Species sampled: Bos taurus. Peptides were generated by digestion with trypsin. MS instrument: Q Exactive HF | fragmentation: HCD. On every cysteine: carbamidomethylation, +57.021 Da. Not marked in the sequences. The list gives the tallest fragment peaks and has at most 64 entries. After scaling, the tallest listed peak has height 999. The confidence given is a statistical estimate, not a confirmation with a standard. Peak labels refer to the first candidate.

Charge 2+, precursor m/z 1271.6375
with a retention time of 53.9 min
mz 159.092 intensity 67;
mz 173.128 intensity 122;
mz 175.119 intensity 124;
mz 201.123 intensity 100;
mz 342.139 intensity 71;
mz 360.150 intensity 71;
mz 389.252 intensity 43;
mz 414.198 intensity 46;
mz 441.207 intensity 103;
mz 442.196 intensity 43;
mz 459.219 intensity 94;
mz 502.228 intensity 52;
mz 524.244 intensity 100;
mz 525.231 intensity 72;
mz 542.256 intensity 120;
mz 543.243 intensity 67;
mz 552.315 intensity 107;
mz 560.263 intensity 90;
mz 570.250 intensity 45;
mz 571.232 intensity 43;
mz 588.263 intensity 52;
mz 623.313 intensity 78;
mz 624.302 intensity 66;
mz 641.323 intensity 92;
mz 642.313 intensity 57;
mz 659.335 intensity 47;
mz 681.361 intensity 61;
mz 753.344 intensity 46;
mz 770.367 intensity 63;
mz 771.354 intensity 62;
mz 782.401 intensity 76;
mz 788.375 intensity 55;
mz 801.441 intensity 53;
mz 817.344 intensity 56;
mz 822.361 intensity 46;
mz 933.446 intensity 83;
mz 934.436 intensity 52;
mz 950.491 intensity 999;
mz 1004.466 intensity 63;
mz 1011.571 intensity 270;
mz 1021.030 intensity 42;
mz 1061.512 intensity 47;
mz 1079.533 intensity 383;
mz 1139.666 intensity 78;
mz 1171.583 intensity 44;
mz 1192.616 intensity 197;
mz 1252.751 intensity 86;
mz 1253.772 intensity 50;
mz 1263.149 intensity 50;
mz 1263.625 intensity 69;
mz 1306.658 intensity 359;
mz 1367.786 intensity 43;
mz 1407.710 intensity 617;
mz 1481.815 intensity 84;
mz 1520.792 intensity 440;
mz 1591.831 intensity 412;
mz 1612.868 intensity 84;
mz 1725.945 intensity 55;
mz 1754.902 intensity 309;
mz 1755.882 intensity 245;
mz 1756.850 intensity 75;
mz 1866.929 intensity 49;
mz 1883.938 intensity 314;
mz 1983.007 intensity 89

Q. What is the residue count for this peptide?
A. The peptide has 23 residues.

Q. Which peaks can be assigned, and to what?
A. a2 (173.128); y1 (175.119); b2 (201.123); int SGNT (360.150); y3 (389.252); b5-18 (441.207); b5-17 (442.196); b5 (459.219); b6-18 (542.256); b6-17 (543.243); y4 (552.315); b6 (560.263); b7-18 (641.323); b7-17 (642.313); b7 (659.335); y5 (681.361); b8-18 (770.367); b8-17 (771.354); y6 (782.401); b8 (788.375); y8 (950.491); b10-18 (1004.466); y9-18 (1061.512); y9 (1079.533); y21^2+ (1171.583); y10 (1192.616); y11 (1306.658); y12 (1407.710); y13 (1520.792); y14 (1591.831); y15 (1754.902); y16-17 (1866.929); y16 (1883.938); y17 (1983.007)

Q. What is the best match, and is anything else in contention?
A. TVSGNTVEYALTNLEPATEYTLR
Assignment confidence: confident, 99%